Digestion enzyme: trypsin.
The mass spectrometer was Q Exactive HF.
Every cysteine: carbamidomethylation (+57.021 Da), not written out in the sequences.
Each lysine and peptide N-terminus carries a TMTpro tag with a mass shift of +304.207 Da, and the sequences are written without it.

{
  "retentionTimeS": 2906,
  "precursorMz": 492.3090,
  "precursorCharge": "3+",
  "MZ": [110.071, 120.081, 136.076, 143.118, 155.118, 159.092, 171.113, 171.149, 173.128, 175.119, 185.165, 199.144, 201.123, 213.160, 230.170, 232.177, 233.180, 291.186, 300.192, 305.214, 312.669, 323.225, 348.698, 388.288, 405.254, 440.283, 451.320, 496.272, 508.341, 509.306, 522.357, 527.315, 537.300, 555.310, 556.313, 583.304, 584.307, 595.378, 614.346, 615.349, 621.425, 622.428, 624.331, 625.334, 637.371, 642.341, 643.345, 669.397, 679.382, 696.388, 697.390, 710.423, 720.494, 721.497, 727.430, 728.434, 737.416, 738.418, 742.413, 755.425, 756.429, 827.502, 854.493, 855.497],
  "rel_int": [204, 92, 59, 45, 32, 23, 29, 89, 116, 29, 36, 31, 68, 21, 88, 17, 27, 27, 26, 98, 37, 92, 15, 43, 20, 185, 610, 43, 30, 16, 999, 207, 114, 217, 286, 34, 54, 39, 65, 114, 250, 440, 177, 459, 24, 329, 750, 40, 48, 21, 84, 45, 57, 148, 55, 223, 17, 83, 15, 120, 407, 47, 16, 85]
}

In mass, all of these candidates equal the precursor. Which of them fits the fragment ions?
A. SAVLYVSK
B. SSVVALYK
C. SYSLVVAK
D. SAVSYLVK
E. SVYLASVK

C, namely SYSLVVAK.

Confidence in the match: 99%
Peaks accounted for: 136.076 = immonium Y | 300.192 = SLV internal | 305.214 = tag ion | 451.320 = y1 | 522.357 = y2 | 527.315 = a2 | 537.300 = b2-H2O | 555.310 = b2 | 614.346 = a3 | 621.425 = y3 | 624.331 = b3-H2O | 642.341 = b3 | 720.494 = y4 | 727.430 = a4 | 737.416 = b4-H2O | 755.425 = b4 | 854.493 = b5